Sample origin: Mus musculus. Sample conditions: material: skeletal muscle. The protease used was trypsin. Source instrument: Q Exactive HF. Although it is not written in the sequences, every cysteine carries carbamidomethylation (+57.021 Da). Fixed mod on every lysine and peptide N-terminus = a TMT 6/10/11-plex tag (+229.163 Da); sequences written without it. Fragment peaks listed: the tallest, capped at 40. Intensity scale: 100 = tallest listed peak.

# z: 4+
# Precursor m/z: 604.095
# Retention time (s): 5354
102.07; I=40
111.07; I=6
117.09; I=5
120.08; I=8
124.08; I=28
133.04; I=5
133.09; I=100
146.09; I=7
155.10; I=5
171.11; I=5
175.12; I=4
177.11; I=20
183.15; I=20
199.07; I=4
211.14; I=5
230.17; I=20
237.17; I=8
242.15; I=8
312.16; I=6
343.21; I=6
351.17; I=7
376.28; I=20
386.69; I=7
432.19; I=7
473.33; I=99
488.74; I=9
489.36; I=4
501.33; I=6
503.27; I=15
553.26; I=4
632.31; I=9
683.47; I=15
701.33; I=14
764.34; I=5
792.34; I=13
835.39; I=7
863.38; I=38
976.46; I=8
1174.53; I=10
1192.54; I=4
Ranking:
1. GTDECAIESIAVAAIPIPK [99%]
Mods: only the fixed ones
Theoretical neutral mass: 2412.3340 Da
Explained intensity: 47%
Cleavages seen: 9 of 18
Protein's organism: Mus musculus
Order not fixed by the main ion series: G1-D3, E8-S9, I10-I15, P16-I17
Assigned peaks: 473.33 y2+ | 863.38 b6+ | 376.28 y1+ | 230.17 cleaved tag | 503.27 b3+ | 683.47 y4+ | 792.34 b5+ | 1174.53 b9-H2O+ | 632.31 b4+ | 242.15 internal-AVA | 237.17 y2++ | 976.46 b7+ | 835.39 a6+ | 764.34 a5+ | 133.04 immonium C(cam) | 1192.54 b9+